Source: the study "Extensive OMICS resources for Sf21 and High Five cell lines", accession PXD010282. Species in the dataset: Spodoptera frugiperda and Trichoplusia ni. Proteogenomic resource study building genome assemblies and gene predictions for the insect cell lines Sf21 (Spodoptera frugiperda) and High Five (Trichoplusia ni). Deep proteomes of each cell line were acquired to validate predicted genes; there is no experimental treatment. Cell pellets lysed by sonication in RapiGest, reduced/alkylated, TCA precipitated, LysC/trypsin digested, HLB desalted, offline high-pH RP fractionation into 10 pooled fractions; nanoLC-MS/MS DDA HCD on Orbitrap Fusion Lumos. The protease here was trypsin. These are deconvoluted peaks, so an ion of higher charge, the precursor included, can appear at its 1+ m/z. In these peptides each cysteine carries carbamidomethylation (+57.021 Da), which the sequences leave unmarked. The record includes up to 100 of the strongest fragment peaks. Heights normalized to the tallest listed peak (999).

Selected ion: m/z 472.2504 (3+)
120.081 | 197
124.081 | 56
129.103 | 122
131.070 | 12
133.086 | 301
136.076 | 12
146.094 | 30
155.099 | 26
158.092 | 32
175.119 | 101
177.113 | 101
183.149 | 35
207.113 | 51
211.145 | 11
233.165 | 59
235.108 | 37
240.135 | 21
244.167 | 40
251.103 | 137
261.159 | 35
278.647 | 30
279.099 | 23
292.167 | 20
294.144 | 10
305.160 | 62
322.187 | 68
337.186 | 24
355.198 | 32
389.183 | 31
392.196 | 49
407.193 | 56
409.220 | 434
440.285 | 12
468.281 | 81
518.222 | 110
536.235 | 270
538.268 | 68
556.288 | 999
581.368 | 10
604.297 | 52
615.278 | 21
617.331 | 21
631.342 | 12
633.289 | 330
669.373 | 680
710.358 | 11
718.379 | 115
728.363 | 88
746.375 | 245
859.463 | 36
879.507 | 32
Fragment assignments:
175.12 → y1 +R
322.19 → y2 +F
409.22 → y3 +S
556.29 → y4 +F
278.65 → y4 2+
669.37 → y5 +L
879.51 → y7 +PI
279.10 → b2 +DY
407.19 → b3 +K
536.24 → b4 +E
633.29 → b5 +P
746.38 → b6 +I
859.46 → b7 +L
158.09 → y1-NH3
305.16 → y2-NH3
392.20 → y3-NH3
389.18 → b3-H2O
518.22 → b4-H2O
615.28 → b5-H2O
728.36 → b6-H2O
251.10 → a2
718.38 → a6
183.15 → internal PI-CO
207.11 → internal FS-CO
211.15 → internal PI
233.17 → internal LF-CO
235.11 → internal FS
261.16 → internal LF
292.17 → internal YK
337.19 → internal KEP-H2O
355.20 → internal KEP
468.28 → internal KEPI
120.08 → imm. F
136.08 → imm. Y
Candidate sequences:
1. DYKEPILFSFR: 0.99
Mods: none
Formula: C68H99N15O18
Theoretical neutral mass: 1413.7293 Da
Explained intensity: 83%
Bonds covered: 9 of 10
Protein: Vacuolar protein sorting-associated protein 13 (LOC113507727, A0A7E5X254)
Taxon: Trichoplusia ni
Measured neutral mass: 1413.729 Da